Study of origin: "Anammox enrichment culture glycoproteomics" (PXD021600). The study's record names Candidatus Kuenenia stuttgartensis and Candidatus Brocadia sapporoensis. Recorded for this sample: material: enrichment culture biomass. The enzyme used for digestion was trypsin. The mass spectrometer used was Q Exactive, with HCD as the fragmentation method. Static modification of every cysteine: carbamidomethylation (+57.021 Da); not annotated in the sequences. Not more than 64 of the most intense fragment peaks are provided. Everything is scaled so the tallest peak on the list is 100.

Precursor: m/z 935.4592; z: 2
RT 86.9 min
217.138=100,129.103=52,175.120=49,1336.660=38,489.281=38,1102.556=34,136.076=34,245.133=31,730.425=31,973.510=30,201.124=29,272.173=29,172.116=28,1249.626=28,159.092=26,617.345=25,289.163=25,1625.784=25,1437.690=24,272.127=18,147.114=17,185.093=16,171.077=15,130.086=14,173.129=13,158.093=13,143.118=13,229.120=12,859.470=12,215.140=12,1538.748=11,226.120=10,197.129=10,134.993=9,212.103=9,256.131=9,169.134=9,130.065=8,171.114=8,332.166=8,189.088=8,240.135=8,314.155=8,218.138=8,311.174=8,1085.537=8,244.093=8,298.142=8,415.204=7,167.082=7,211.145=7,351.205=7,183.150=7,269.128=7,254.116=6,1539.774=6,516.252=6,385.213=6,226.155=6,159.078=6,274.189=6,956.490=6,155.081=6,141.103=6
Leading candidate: MISTTSFENEIQSINR 0.99
Molecular formula: C78H128N22O29S
Bonds covered: 12 of 15
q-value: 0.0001
Protein match: phosphoenolpyruvate carboxykinase (ATP) (pckA, A0A2C9CAQ9)
Taxon: Kuenenia stuttgartiensis
Neutral mass: 1868.904 Da
Order taken from the database: M1-I2, S13-I14
Peak assignments:
  175.120 y1 +R
  289.163 y2 +N
  489.281 y4 +SI
  617.345 y5 +Q
  730.425 y6 +I
  859.470 y7 +E
  973.510 y8 +N
  1102.556 y9 +E
  1249.626 y10 +F
  1336.660 y11 +S
  1538.748 y13 +TT
  1625.784 y14 +S
  245.133 b2 +MI
  332.166 b3 +S
  158.093 y1-NH3
  956.490 y8-NH3
  1085.537 y9-NH3
  314.155 b3-H2O
  415.204 b4-H2O
  516.252 b5-H2O
  217.138 a2
  171.077 internal ST-H2O
  173.129 internal IS-CO
  189.088 internal ST
  201.124 internal IS
  244.093 internal EN